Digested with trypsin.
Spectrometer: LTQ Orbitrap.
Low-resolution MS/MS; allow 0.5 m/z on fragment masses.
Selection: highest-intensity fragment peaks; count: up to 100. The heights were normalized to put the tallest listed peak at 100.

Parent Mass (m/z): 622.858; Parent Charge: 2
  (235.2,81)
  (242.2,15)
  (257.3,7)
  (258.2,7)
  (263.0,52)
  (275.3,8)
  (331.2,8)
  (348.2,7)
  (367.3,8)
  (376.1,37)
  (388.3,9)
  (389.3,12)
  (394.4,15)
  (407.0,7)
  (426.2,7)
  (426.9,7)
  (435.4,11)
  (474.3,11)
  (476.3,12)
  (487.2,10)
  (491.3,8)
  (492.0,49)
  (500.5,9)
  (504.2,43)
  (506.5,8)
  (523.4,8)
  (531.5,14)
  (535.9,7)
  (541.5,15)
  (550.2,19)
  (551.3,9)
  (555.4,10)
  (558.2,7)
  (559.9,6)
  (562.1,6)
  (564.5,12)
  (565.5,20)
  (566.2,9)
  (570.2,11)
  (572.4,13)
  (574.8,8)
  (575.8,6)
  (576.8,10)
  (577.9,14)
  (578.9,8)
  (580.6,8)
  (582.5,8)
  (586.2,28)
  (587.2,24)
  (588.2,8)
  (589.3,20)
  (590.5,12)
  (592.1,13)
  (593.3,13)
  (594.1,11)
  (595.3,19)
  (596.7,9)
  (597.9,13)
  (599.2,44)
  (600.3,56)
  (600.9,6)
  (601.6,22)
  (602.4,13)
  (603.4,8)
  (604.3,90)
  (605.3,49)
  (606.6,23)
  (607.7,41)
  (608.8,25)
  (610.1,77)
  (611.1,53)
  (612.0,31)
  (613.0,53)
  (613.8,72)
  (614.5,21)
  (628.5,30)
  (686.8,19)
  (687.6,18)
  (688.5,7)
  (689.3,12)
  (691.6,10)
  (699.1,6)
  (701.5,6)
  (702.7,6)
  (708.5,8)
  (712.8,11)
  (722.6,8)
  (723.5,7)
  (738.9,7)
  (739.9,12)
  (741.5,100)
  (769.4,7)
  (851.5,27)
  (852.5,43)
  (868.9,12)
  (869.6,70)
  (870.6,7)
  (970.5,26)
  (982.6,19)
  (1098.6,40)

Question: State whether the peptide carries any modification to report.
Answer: The answer is yes: a heavy SILAC label on K10.

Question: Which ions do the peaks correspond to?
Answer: y3 +LQK(+6.02) at 394.4, y4 +H at 531.5, y5 +P at 628.5, y6 +I at 741.5, y7 +Q at 869.6, y7^2 at 435.4, y8 +I at 982.6, y8^2 at 492.0, y9^2 +F at 565.5, b2 +DF at 263.0, b3 +I at 376.1, b4 +Q at 504.2, b7 +IPH at 851.5, b4-17 at 487.2, a2 at 235.2, a3 at 348.2, a4 at 476.3, precursor-18^2 at 613.8, y7+i at 870.6

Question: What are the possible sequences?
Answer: DFIQIPHLQK(+6.02), probability 99%

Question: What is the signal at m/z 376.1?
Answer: The signal at m/z 376.1 is annotated b3: the first 3 residues (DFI), charge 1+.

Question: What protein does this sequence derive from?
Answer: 25S rRNA (cytosine(2870)-C(5))-methyltransferase (NOP2, P40991), residues 444 to 453.